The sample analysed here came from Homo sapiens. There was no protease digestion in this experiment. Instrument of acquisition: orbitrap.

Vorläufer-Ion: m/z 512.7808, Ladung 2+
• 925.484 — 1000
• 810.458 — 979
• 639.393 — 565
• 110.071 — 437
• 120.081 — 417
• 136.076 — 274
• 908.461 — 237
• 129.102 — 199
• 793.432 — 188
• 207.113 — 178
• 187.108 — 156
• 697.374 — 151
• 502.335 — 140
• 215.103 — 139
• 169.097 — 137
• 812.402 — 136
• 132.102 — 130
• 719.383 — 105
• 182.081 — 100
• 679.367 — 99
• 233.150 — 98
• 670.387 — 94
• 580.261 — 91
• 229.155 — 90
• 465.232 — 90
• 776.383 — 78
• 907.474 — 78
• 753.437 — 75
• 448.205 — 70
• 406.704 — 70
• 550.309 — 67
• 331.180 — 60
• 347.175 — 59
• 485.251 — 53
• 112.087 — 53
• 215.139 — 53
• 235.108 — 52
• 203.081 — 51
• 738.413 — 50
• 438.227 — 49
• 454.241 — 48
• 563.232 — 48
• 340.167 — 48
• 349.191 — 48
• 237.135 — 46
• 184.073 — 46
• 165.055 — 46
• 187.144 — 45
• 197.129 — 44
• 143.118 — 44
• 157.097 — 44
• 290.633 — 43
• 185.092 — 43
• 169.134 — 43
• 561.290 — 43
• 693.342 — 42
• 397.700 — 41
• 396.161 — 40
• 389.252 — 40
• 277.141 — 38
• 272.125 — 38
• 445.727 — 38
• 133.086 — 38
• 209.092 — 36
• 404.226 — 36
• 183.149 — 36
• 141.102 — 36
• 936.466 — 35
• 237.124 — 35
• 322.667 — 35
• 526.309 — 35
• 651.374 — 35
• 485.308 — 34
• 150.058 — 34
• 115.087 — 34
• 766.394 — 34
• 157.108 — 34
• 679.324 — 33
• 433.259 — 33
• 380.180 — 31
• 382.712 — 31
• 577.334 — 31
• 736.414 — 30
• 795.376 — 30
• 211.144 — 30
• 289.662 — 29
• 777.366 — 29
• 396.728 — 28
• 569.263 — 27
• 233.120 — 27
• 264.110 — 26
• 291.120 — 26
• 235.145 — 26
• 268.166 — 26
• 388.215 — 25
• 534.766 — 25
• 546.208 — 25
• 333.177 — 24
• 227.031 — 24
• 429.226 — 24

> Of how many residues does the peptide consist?
The peptide has 9 residues.

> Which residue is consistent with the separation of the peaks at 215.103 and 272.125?
Here the gap is 57.022, a match for glycine (G) with its residue mass of 57.021.

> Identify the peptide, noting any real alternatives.
VDGNHRLTL
Conf.: confident

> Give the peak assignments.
[(925.484, "y8"), (810.458, "y7"), (639.393, "y5"), (110.071, "imm. H"), (908.461, "y8-17"), (793.432, "y7-17"), (187.108, "a2"), (502.335, "y4"), (215.103, "b2"), (132.102, "y1"), (233.150, "y2"), (465.232, "int(GNHR)"), (907.474, "y8-18"), (753.437, "y6"), (112.087, "imm. R-17"), (215.139, "y2-18"), (438.227, "b8-18^2"), (454.241, "y8-18^2"), (340.167, "b6^2"), (272.125, "b3"), (485.308, "y4-17"), (679.324, "b6"), (736.414, "y6-17"), (396.728, "y7-18^2")]

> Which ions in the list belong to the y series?
y1, y2, y4, y5, y6, y7 and y8.

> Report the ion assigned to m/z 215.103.
The annotation at m/z 215.103 is b2, which stands for the first 2 residues (VD), charge 1+.